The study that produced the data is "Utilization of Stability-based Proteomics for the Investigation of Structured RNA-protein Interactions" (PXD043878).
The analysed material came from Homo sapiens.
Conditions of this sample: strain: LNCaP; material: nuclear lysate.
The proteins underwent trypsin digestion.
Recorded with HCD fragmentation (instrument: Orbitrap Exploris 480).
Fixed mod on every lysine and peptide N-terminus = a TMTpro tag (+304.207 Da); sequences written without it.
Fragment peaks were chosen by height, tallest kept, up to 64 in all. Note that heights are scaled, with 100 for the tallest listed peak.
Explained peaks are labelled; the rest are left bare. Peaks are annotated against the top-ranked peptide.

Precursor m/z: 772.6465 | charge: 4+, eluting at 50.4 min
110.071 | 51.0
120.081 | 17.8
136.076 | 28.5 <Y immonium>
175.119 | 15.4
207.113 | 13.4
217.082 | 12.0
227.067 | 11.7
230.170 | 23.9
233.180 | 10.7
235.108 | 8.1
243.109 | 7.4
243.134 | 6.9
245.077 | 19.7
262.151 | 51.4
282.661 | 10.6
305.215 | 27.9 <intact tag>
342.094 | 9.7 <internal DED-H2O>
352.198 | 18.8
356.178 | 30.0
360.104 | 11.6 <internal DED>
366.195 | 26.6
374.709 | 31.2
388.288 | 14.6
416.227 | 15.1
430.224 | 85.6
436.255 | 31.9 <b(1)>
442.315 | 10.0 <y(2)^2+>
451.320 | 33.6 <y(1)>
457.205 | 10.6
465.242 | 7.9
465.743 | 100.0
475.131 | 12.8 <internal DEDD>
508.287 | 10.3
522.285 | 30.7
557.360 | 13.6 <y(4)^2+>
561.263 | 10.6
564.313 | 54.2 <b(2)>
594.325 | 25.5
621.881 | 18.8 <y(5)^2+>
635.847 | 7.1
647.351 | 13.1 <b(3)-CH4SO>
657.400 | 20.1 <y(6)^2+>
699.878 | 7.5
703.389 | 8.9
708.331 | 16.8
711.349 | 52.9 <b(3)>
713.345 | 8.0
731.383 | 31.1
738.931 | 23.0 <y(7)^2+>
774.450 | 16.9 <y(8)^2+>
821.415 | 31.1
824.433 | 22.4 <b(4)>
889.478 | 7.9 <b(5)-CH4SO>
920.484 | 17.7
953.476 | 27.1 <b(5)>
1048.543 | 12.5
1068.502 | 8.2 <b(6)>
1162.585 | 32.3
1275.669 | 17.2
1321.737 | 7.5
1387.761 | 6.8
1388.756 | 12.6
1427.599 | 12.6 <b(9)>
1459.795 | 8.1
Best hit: MQM(ox)LEDEDDLAYAETEKK (prob. 99%)
Molecular formula: C114[13C]21H218N24[15N]6O46S2; Mass error: -1.3 ppm; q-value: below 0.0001; From protein: Cytoplasmic dynein 1 heavy chain 1 (DYNC1H1, Q14204); Protein positions: 4346-4363; Protein's organism: Homo sapiens; Neutral mass: 3086.557 Da; Order not shown by the fragments: E7-D9, T15-E16